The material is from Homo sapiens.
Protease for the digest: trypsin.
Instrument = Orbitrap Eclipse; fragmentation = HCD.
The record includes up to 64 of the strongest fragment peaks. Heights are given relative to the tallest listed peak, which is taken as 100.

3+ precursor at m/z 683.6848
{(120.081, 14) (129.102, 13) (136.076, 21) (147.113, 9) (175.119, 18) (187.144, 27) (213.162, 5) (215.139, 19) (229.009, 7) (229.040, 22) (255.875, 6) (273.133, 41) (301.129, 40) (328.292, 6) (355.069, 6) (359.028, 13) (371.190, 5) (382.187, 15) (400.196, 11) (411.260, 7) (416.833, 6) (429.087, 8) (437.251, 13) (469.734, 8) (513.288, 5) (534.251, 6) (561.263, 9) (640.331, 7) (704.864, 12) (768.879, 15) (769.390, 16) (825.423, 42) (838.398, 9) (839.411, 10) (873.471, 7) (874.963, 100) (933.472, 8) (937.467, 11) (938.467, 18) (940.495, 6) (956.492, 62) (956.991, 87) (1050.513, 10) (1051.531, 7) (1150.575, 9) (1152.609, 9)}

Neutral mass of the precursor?
In daltons, 2048.033, from (m/z − 1.00728) × 3.

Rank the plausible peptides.
HYVLQELVETERDYVR (prob. 99%)

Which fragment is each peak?
874.96 [y14^2]; 956.99 [y15^2 iso1]; 956.49 [y15^2]; 825.42 [y13^2]; 273.13 [a2]; 301.13 [b2]; 136.08 [Imm-Y]; 175.12 [y1]; 938.47 [y7]; 382.19 [b3-H2O]; 768.88 [y12^2]; 437.25 [y3]; 704.86 [y11^2]; 400.20 [b3]; 469.73 [y7^2]; 640.33 [y10^2]; 534.25 [y8^2]; 371.19 [LQE internal]; 513.29 [b4]

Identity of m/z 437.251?
m/z 437.251: y3, the last 3 residues (YVR), charge 1+.

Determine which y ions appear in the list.
y1, y3, y7, y8, y10, y11, y12, y13, y14 and y15.

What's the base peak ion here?
That peak, m/z 874.963, is y14^2: the last 14 residues (VLQELVETERDYVR), charge 2+.